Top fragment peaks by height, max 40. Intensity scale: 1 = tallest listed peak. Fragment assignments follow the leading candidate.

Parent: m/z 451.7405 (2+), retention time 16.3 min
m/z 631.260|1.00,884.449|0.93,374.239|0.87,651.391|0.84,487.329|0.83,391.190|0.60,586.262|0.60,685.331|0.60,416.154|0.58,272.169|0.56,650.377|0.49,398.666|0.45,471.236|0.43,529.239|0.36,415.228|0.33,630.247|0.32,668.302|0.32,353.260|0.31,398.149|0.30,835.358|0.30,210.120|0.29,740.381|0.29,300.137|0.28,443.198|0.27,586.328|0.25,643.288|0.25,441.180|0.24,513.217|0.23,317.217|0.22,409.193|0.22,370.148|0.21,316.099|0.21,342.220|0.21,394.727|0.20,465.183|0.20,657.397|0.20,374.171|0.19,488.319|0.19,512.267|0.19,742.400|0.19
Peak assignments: {"y3": 317.217, "y4": 374.239, "y5": 487.329, "y6": 650.377, "b3": 416.154, "b4": 529.239, "b5": 586.262, "b6": 685.331, "b3-18": 398.149, "b6-17": 668.302, "HYIG internal": 471.236}
ID: N[Deamidated]HYIGVAK (0.98)
Formula: C41H63N11O12
Monoisotopic mass: 901.4658 Da
Cleavages seen: 5 of 7
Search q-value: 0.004
Source protein: Starch-binding associating with outer membrane (SAMN05444388_102377, A0A1M5J402)
Location: 136-143
Order taken from the database: N1-H2, A7-K8

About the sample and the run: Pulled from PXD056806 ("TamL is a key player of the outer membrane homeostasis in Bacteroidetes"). Sample organism: Flavobacterium johnsoniae. The sample: medium: CYE medium. Enzyme used for proteolysis: trypsin. Mass spectrometer: timsTOF Pro.